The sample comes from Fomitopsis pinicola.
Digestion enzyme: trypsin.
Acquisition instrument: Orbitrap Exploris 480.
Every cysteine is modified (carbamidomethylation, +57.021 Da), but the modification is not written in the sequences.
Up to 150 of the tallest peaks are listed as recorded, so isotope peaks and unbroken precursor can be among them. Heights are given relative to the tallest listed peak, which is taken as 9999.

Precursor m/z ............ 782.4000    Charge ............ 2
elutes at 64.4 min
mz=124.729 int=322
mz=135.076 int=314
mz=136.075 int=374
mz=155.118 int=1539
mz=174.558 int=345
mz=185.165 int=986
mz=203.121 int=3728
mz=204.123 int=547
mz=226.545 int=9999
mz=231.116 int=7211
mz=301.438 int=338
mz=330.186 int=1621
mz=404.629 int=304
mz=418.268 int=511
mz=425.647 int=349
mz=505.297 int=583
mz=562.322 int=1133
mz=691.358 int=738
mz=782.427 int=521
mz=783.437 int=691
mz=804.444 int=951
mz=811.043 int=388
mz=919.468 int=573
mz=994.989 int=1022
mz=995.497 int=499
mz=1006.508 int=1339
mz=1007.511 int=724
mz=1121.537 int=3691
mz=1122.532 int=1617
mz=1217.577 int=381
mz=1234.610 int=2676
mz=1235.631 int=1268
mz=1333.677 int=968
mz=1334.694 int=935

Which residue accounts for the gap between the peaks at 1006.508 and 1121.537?
Gap of 115.029 observed, consistent with residue mass 115.027 for aspartate (D).

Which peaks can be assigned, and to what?
418.268: y(4), 505.297: y(5) +S, 562.322: y(6) +G, 691.358: y(7) +E, 804.444: y(8) +L, 919.468: y(9) +D, 1006.508: y(10) +S, 1121.537: y(11) +D, 1234.610: y(12) +I, 1333.677: y(13) +V, 231.116: b(2) +VM, 330.186: b(3) +V, 1217.577: y(12)-NH3, 203.121: a(2), 204.123: a(2) isotope, 1007.511: y(10) isotope, 1122.532: y(11) isotope

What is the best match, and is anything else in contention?
VMVIDSDLEGSTGLK
P(correct): 0.99

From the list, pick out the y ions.
y4, y5, y6, y7, y8, y9, y10, y11, y12 and y13.

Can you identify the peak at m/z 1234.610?
It is y(12) at m/z 1234.610: the last 12 residues (IDSDLEGSTGLK), charge 1+.